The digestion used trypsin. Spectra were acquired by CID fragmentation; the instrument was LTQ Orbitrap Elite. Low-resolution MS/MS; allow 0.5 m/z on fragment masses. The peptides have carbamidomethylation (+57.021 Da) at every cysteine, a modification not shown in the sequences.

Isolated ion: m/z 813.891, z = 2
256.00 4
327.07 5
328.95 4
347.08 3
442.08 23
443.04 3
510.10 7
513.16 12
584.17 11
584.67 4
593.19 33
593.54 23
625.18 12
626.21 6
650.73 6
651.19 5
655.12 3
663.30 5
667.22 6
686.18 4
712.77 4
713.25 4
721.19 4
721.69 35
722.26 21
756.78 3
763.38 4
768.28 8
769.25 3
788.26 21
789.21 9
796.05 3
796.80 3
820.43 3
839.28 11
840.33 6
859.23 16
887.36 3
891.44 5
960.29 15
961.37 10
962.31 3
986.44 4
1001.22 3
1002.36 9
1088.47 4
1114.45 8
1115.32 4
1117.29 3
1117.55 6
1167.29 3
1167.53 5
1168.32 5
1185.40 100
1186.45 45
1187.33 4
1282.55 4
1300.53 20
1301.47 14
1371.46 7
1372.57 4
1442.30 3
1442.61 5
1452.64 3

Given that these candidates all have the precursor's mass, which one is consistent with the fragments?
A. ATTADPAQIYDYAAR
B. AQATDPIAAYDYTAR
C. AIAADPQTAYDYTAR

C: AIAADPQTAYDYTAR.

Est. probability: 0.99
Fragment matches:
347.08 → y3
510.10 → y4
625.18 → y5
788.26 → y6
859.23 → y7
960.29 → y8
1088.47 → y9
1185.40 → y10
593.19 → y10 2+
1300.53 → y11
650.73 → y11 2+
1371.46 → y12
686.18 → y12 2+
1442.61 → y13
721.69 → y13 2+
256.00 → b3
327.07 → b4
442.08 → b5
667.22 → b7
768.28 → b8
839.28 → b9
1002.36 → b10
1117.29 → b11
1452.64 → b14
1167.53 → y10-H2O
1168.32 → y10-NH3
584.17 → y10-H2O 2+
1282.55 → y11-H2O
443.04 → b5 isotope
626.21 → y5 isotope
769.25 → b8 isotope
789.21 → y6 isotope
840.33 → b9 isotope
961.37 → y8 isotope
1186.45 → y10 isotope
1301.47 → y11 isotope
1372.57 → y12 isotope